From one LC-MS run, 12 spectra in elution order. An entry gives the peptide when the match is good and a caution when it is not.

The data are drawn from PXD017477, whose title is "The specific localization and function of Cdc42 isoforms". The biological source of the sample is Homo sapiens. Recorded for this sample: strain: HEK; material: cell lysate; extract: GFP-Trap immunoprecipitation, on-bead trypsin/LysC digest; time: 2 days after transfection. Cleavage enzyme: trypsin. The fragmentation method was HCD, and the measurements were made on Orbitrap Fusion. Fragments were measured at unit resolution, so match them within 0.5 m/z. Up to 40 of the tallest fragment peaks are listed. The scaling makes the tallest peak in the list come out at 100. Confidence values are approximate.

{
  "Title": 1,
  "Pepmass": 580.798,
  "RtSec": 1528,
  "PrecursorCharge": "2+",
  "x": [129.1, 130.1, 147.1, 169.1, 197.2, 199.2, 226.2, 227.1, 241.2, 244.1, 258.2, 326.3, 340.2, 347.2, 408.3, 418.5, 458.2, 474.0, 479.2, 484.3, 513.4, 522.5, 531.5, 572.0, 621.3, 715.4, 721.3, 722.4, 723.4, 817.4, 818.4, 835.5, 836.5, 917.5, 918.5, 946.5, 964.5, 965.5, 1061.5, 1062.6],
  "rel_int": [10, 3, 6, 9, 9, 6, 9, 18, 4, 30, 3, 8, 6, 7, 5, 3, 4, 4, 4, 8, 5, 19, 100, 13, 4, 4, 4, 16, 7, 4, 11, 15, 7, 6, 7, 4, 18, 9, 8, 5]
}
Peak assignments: 531.5 -> y9++ | 244.1 -> y2 | 964.5 -> y8 | 227.1 -> y2-NH3 | 722.4 -> y6 | 835.5 -> y7 | 572.0 -> precursor-H2O++ | 818.4 -> y7-NH3 | 129.1 -> y1-H2O | 169.1 -> a2 | 965.5 -> y8 M+1 | 197.2 -> b2 | 226.2 -> y2-H2O | 1061.5 -> y9 | 326.3 -> b3 | 484.3 -> y4 | 347.2 -> y3 | 723.4 -> y6 M+1 | 836.5 -> y7 M+1 | 147.1 -> y1 | 917.5 -> b8 | 1062.6 -> y9 M+1 | 621.3 -> y5 | 817.4 -> y7-H2O | 946.5 -> y8-H2O
Ranking:
#1 VPEITHHCPK | 90%
Source protein: Cell division control protein 42 homolog (CDC42, P60953)
Precursor neutral mass: 1159.581 Da

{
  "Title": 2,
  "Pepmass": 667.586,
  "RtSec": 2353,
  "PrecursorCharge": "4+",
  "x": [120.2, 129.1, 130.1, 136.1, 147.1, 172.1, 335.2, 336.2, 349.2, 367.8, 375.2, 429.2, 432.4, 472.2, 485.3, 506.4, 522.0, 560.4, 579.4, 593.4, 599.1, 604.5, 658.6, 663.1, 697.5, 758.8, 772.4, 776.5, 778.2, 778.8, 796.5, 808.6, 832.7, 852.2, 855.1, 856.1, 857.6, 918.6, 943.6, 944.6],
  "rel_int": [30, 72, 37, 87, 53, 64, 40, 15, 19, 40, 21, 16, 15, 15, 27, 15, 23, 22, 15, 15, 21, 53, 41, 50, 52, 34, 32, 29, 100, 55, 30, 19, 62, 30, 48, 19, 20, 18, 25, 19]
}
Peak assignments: 136.1 -> Imm-Y | 129.1 -> y1-H2O | 172.1 -> b2 | 778.8 -> y20+++ | 147.1 -> y1 | 697.5 -> y6 | 663.1 -> precursor-H2O++++ | 335.2 -> b3 | 758.8 -> y13++ | 120.2 -> Imm-F | 796.5 -> y7 | 943.6 -> y8 | 522.0 -> y9++ | 560.4 -> y5 | 375.2 -> b4-NH3 | 349.2 -> y6++ | 506.4 -> y13+++ | 472.2 -> y8++ or y12+++ | 579.4 -> y10++ | 432.4 -> y4
Ranking:
#1 NGYGFINR(cit)NDTKEDVFVHQTAIK | 35%
#2 NGYGFIN(deam)RNDTKEDVFVHQTAIK | 20%
#3 NGYGFINRN(deam)DTKEDVFVHQTAIK | 20%
#4 NGYGFINRNDTKEDVFVHQTAIK via the M+1 peak | 10%
Precursor neutral mass: 2666.315 Da

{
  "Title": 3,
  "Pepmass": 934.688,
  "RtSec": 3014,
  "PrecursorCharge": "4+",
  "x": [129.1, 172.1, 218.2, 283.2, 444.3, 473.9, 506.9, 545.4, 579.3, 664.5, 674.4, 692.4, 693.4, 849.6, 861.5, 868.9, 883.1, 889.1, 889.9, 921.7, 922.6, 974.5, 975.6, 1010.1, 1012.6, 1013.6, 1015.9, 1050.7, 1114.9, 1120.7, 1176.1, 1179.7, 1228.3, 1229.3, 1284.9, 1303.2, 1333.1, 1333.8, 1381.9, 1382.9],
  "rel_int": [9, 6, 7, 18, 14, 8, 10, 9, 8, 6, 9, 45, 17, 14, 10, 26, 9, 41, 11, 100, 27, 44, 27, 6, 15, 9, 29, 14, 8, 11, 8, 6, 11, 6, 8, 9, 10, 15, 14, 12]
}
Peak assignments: 921.7 -> y26+++ | 692.4 -> b6 | 974.5 -> b9 | 975.6 -> b9 M+1 | 693.4 -> b6 M+1 | 1012.6 -> y10 | 1381.9 -> y26++ | 444.3 -> y4 | 1228.3 -> y23++ | 1120.7 -> y21++ | 506.9 -> y10++ | 1333.1 -> y25++ or y26-H3PO4++ | 129.1 -> y1-H2O | 1013.6 -> y10 M+1 | 674.4 -> y6 | 545.4 -> y5 | 1284.9 -> y24++ | 579.3 -> b5 | 218.2 -> y2 | 664.5 -> a6
Ranking:
#1 TGKEYIPGQPPLSQSSDSSPTRNS(ph)EPAGLETPEAK | 50%
#2 TGKEYIPGQPPLSQSSDSS(ph)PTRNSEPAGLETPEAK | 20%
#3 TGKEYIPGQPPLSQSSDSSPT(ph)RNSEPAGLETPEAK | 10%
The doubt is over which residue is modified.
Precursor neutral mass: 3734.723 Da

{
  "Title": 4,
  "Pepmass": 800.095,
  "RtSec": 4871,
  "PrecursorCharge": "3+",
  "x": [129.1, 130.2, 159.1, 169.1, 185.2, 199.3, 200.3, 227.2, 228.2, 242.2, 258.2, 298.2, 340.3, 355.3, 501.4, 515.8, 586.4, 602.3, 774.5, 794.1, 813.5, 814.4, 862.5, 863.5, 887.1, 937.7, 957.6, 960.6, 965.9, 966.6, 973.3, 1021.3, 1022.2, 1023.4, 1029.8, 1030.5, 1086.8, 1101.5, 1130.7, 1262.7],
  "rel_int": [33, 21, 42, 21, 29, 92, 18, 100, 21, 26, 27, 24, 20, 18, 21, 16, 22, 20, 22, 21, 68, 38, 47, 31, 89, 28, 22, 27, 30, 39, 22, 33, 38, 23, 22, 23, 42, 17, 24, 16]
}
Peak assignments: 227.2 -> b2 | 199.3 -> a2 | 813.5 -> y7 | 1086.8 -> y19++ | 129.1 -> y1-H2O | 258.2 -> y2-H2O | 960.6 -> y8 | 1130.7 -> y10 | 501.4 -> y4 | 355.3 -> b3
Ranking:
#1 LLQQ(deam)SQDPLLMGLFPTNPKEK | 45%
#2 LLQQSQ(deam)DPLLMGLFPTNPKEK | 30%
#3 LLQQSQDPLLMGLFPTN(deam)PKEK | 10%
Source protein: Unconventional myosin-XIX (MYO19, Q96H55)
Precursor neutral mass: 2397.263 Da

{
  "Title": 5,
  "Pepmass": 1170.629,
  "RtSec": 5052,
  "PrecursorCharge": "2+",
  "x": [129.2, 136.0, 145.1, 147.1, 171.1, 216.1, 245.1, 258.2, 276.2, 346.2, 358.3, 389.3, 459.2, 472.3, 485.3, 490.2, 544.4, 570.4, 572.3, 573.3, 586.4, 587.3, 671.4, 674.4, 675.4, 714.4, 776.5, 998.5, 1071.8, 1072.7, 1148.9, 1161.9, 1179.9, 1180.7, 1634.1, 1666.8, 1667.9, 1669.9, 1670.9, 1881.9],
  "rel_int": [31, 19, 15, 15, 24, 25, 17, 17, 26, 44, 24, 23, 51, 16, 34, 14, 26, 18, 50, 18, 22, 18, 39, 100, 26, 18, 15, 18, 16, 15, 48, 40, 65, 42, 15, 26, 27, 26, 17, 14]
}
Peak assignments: 674.4 -> y6 | 459.2 -> b4 | 572.3 -> b5 | 346.2 -> b3 | 1161.9 -> precursor-H2O++ | 671.4 -> b6 | 129.2 -> y1-H2O | 1667.9 -> b15 M+1 | 1669.9 -> y15 | 1666.8 -> b15 | 276.2 -> y2 | 675.4 -> y6 M+1 | 544.4 -> a5 | 171.1 -> a2 | 389.3 -> y3 | 573.3 -> b5 M+1 | 998.5 -> y18++ | 1670.9 -> y15 M+1 | 258.2 -> y2-H2O | 1071.8 -> y19++ | 472.3 -> y4-H2O | 776.5 -> b14++ | 147.1 -> y1 | 1881.9 -> y17 | 490.2 -> y4
Ranking:
#1 TPFLLVGTQID(-h2o)LRDDPSTIEK | 45%
#2 TPFLLVGT(-h2o)QIDLRDDPSTIEK | 25%
#3 TPFLLVGTQIDLRD(-h2o)DPSTIEK | 10%
The doubt is over which residue is modified.
Precursor neutral mass: 2339.243 Da

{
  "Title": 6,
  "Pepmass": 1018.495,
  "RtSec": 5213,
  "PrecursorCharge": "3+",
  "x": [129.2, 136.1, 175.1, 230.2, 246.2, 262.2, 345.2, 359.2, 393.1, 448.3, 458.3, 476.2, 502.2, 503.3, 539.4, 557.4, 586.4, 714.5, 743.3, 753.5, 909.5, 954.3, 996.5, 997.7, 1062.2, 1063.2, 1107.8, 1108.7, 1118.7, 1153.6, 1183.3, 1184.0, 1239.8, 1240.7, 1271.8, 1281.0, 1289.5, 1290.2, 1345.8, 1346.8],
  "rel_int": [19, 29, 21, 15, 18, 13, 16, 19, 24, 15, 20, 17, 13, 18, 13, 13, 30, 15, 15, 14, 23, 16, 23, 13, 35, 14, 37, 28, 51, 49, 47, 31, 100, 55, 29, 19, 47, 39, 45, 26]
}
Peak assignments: 1239.8 -> y21++ | 1118.7 -> y19++ | 1289.5 -> y22++ | 1183.3 -> y20++ | 1345.8 -> y23++ | 1062.2 -> y18++ | 458.3 -> b5-H2O | 129.2 -> y1-H2O or y2-H2O++ | 476.2 -> b5 | 345.2 -> y3-NH3 or b4-H2O | 954.3 -> y16++ | 448.3 -> a5 | 743.3 -> b14-H2O++ | 557.4 -> b6-H2O
Ranking:
#1 MGSSLVIEISEEEVNKMESQLQNDSKK via the M+1 peak | 25%
#2 MGSSLVIEISEEEVN(deam)KMESQLQNDSKK | 25%
#3 MGSSLVIEISEEEVNKMESQ(deam)LQNDSKK | 15%
#4 MGSSLVIEISEEEVNKMESQLQ(deam)NDSKK | 10%
Precursor neutral mass: 3052.463 Da (M+1 peak)

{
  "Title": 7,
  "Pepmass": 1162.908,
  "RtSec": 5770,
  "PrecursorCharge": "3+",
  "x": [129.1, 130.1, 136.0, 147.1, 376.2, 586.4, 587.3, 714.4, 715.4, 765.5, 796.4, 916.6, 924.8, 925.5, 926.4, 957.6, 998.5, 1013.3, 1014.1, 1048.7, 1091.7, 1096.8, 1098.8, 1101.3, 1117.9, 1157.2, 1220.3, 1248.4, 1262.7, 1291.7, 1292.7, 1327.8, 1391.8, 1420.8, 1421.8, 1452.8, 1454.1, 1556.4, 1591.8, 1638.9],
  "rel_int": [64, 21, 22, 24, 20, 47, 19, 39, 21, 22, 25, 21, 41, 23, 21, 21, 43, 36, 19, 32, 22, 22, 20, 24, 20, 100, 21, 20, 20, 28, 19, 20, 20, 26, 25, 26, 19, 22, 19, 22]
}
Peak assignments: 129.1 -> y1-H2O | 998.5 -> b9 | 924.8 -> b16++ | 1048.7 -> y10 | 1291.7 -> y12 | 1420.8 -> y13 | 796.4 -> b14++ or y21+++ | 1421.8 -> y13 M+1 | 147.1 -> y1 | 136.0 -> Imm-Y | 765.5 -> y7 | 1638.9 -> y15 | 1262.7 -> b11 | 1248.4 -> b22++ | 1391.8 -> b12 | 376.2 -> y4 | 1292.7 -> y12 M+1
Ranking:
#1 ADLEAQRDVTYEEAKQFAEENGLLFLEASAK via the M+1 peak | 75%
#2 ADLEAQRDVTYEEAKQ(deam)FAEENGLLFLEASAK | 10%
#3 ADLEAQRDVTYEEAKQFAEEN(deam)GLLFLEASAK | 5%
Source protein: Ras-related protein Rab-14 (RAB14, P61106)
Precursor neutral mass: 3485.702 Da (M+1 peak)

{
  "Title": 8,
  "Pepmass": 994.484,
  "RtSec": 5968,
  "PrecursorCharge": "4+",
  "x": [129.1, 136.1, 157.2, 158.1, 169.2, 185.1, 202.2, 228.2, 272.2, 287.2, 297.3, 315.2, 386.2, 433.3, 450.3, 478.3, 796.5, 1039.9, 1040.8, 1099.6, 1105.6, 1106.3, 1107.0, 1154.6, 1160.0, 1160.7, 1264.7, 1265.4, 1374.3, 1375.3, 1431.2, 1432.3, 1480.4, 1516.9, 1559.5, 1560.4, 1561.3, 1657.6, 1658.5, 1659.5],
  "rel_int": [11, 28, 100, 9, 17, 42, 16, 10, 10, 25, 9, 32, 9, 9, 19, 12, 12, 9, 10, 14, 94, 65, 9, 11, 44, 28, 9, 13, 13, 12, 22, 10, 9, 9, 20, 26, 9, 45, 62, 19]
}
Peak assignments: no ion series assigned
Ranking: no peptide assigned
Precursor neutral mass: 3973.907 Da

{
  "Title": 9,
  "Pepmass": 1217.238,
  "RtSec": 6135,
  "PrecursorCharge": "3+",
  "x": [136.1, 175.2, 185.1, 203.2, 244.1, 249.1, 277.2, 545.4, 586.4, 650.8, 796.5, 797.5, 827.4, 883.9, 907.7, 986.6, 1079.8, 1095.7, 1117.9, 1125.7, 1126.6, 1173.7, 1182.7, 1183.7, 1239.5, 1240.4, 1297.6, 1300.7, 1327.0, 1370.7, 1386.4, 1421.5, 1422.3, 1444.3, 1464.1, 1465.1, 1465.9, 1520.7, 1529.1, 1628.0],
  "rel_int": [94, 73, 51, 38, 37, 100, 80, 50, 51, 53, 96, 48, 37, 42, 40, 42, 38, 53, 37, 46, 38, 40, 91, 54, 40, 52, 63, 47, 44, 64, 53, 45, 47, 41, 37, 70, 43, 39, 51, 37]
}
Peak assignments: 249.1 -> a2 | 136.1 -> Imm-Y | 1182.7 -> y21++ | 277.2 -> b2 | 175.2 -> y1 | 545.4 -> y4 | 1300.7 -> y11 | 1239.5 -> y22++ | 1464.1 -> y26++
Ranking:
#1 LYTTDQSTFDILQDLEFSSGSPGKETNESPWR via the M+1 peak | 80%
Precursor neutral mass: 3648.692 Da (M+1 peak)

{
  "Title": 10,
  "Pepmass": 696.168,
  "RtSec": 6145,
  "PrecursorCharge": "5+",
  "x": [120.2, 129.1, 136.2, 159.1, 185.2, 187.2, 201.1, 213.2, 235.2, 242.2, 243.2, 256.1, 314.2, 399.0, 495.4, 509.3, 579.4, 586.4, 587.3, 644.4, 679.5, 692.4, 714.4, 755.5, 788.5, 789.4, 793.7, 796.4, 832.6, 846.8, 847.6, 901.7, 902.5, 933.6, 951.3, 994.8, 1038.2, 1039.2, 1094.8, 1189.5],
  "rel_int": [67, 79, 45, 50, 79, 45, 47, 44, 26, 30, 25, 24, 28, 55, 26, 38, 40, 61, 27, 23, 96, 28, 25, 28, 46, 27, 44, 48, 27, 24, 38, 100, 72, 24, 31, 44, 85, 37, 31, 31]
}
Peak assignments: 901.7 -> y16++ | 1038.2 -> y19++ | 129.1 -> y1-H2O | 185.2 -> a2 | 120.2 -> Imm-F | 788.5 -> y7 | 793.7 -> y14++ | 213.2 -> b2 | 994.8 -> y18++ | 951.3 -> y17++ | 1189.5 -> b11 | 1094.8 -> y20++ | 755.5 -> b7 | 314.2 -> a3 | 789.4 -> y7 M+1
Ranking:
#1 LVEGLDQFTGEVISSVSELQSLKVEPSAEKEK via the M+1 peak | 90%
Modifications: none
Elemental formula: C152H251N37O55
Theoretical neutral mass: 3474.7981 Da
Intensity explained: 44%
Source protein: Midasin (MDN1, Q9NU22)
Precursor neutral mass: 3475.804 Da (M+1 peak)

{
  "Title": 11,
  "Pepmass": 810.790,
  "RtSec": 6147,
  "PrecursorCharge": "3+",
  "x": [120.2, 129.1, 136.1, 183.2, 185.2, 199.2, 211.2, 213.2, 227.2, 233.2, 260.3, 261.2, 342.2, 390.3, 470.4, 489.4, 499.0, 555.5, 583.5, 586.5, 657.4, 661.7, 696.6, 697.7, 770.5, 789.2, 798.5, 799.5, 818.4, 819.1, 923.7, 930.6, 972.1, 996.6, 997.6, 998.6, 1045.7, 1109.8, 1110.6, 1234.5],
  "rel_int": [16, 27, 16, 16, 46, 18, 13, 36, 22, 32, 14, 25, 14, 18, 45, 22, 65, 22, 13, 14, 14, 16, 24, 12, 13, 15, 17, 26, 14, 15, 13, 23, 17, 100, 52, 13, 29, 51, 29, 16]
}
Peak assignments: 996.6 -> y8 | 499.0 -> y8++ | 997.6 -> y8 M+1 | 1109.8 -> y9 | 233.2 -> a2 | 799.5 -> a7 | 261.2 -> b2 | 555.5 -> b9++ or y9++ | 489.4 -> b4 | 390.3 -> b3 | 661.7 -> y11++ or b11++ | 120.2 -> Imm-F | 657.4 -> y5 | 770.5 -> y6
Ranking:
#1 FLEVIKPFC[+31.9898]VILPEIQKPER | 35%
Precursor neutral mass: 2429.348 Da

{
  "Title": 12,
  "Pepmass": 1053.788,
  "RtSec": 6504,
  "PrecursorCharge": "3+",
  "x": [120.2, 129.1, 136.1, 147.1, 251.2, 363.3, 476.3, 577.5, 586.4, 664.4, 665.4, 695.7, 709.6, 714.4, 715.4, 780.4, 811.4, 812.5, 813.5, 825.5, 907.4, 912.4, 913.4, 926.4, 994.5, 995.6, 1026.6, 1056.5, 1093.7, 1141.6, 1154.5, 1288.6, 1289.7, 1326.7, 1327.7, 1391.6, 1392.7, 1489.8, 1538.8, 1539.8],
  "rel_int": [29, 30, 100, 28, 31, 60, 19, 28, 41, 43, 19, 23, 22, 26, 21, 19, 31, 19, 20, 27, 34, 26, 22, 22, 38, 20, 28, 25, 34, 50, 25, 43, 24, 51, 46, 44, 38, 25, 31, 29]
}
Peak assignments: 136.1 -> Imm-Y | 363.3 -> y3 | 1326.7 -> b13 | 1141.6 -> y10 | 1327.7 -> b13 M+1 | 1391.6 -> y12 | 664.4 -> y6 | 1288.6 -> y11 | 1392.7 -> y12 M+1 | 811.4 -> y7 | 1538.8 -> y13 | 129.1 -> y1-H2O | 120.2 -> Imm-F | 1539.8 -> y13 M+1 | 577.5 -> y5 | 1026.6 -> y9 | 147.1 -> y1 | 825.5 -> b8 | 912.4 -> y8 | 1154.5 -> b11 | 1489.8 -> b14 | 1289.7 -> y11 M+1 | 926.4 -> b9 | 476.3 -> y4 | 812.5 -> y7 M+1 | 665.4 -> y6 M+1
Ranking:
#1 SDGVHTVETEVGDYMFCFDNTFSTISEK via the M+1 peak | 60%
Precursor neutral mass: 3158.342 Da (M+1 peak)